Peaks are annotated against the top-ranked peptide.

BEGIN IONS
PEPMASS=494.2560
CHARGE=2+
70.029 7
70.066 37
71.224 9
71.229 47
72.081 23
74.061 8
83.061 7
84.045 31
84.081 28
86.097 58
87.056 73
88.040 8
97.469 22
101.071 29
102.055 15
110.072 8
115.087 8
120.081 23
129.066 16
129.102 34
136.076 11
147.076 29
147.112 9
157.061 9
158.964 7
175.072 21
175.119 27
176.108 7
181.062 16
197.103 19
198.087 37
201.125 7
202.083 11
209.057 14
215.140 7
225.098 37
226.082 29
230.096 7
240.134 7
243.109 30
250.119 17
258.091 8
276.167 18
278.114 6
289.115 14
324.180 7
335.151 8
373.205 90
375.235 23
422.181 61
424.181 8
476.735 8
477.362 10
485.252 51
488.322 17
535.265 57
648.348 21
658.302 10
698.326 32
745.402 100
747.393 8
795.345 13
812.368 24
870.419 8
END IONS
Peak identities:
  745.402 y6
  373.205 y6 2+
  87.056 immonium N
  86.097 immonium L/I
  485.252 precursor-H2O 2+
  225.098 b2-H2O
  70.066 immonium P
  84.045 immonium Q-NH3
  243.109 b2
  101.071 a1
  226.082 b2-NH3
  175.119 y1
  72.081 immonium V
  375.235 y3
  648.348 y5
  276.167 y2
  488.322 y4
  74.061 immonium T
  258.091 PC(+57.02) internal
  201.125 VT internal
  230.096 PC(+57.02)-CO internal
Putative peptide: QNPC(+57.02)LVTR
Assignment confidence: very high
Competing matches: -
Protein: tRNA (32-2'-O)-methyltransferase regulator THADA (THADA, Q6YHU6) | Measured neutral mass: 986.497 Da | Stretches of unproven order: Q1-N2

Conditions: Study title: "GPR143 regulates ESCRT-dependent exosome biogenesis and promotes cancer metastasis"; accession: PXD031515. Taxon: Homo sapiens. These spectra were measured on Q Exactive.